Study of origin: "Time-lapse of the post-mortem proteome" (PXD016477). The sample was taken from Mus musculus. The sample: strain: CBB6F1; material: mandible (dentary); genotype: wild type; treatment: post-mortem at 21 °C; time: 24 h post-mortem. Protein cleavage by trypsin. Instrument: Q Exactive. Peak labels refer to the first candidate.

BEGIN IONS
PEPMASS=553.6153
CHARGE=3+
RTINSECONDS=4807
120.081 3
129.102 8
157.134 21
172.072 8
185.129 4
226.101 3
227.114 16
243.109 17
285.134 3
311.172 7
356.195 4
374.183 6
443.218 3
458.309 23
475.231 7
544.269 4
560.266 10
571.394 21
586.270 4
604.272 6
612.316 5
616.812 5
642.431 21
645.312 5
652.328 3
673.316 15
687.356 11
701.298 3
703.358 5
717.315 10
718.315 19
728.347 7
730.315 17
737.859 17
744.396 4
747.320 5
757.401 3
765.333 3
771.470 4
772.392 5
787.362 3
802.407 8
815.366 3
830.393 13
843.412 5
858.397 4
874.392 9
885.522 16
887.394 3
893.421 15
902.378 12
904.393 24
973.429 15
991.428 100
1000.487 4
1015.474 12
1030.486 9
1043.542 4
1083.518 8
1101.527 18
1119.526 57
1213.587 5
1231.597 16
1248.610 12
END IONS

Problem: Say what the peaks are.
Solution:
- 227.114: y2
- 374.183: y3
- 475.231: y4
- 604.272: y5
- 718.315: y6
- 904.393: y7
- 991.428: y8
- 1119.526: y9
- 560.266: y9^2
- 616.812: y10^2
- 652.328: y11^2
- 737.859: y13^2
- 185.129: b2
- 356.195: b4
- 157.134: a2
- 172.072: internal-GN
- 243.109: internal-GNA
- 285.134: internal-FH
- 120.081: imm F

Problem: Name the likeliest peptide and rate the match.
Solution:
1. AIGNALKSWNETFHA | firm, 99%